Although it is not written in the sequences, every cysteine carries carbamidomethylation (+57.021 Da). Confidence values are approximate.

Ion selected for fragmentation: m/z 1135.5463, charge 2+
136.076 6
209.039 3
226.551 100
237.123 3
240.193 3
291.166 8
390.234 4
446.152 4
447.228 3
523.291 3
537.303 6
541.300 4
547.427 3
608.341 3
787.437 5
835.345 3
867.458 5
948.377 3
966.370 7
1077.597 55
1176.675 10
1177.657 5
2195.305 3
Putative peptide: YDDGTGDELQVPLGTTAFVSGK - 90%
Chemical formula: C99H152N24O37; Calculated monoisotopic mass: 2269.0750 Da; Cleavages seen: 7 of 21; Precursor neutral mass: 2269.078 Da; Order not shown by the fragments: Y1-L9, Q10-V11, P12-L13, G14-T16, S20-K22
Assigned peaks: 136.08: imm(Y), 291.17: y3, 390.23: y4, 537.30: y5, 541.30: int PLGTTA, 608.34: y6, 867.46: y9, 966.37: b9, 1077.60: y11

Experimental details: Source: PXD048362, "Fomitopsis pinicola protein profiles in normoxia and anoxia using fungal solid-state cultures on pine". Biological source: Fomitopsis pinicola. Peptides were generated by digestion with trypsin. Spectra were acquired on Orbitrap Exploris 480.